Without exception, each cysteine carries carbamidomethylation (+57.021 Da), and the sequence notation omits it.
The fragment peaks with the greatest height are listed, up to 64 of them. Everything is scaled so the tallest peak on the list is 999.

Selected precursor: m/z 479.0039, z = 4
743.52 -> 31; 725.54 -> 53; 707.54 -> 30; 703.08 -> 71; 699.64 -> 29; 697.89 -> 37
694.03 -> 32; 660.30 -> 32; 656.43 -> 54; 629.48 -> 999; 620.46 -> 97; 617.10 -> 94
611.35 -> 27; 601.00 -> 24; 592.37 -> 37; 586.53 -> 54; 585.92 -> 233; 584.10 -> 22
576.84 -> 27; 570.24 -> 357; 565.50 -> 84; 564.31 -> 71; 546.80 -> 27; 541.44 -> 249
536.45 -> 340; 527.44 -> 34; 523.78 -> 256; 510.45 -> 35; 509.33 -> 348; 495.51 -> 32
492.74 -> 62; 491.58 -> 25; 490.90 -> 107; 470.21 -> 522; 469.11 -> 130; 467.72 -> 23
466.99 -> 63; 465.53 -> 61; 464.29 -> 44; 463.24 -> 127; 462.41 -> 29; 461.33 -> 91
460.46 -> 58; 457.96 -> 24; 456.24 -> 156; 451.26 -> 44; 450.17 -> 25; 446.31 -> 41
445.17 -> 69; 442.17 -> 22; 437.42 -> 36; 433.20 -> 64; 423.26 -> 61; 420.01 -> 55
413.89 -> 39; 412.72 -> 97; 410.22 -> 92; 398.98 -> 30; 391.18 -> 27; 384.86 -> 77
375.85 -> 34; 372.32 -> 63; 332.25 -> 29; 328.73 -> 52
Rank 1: [Delta:H(2)C(2)]-LGVNVFSVSTDTHFVHK, 85%
Modified residues: an acetaldehyde adduct on the N-terminus; Monoisotopic mass: 1911.9843 Da; From protein: Alkyl hydroperoxide reductase C (ahpC, P0A0B5); Position in protein: 66-82; Stretches of unproven order: L1-N4, S9-K17
Peak labels:
ion	m/z
b4	410.22
b8-H2O 2+	412.72
b9-H2O 2+	456.24
y12 3+	469.11
b5	509.33
b5 13C	510.45
y9 2+	536.45
y10 2+	585.92
y11-H2O 2+	620.46
y11 2+	629.48
b6	656.43

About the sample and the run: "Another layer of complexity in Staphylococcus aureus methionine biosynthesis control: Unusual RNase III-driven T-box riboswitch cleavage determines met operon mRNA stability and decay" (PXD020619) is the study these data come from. The sample under study is from Staphylococcus aureus subsp. aureus str. Newman. Digestion: trypsin. The experiment used CID for fragmentation. Expect fragment mass errors of up to 0.5 m/z.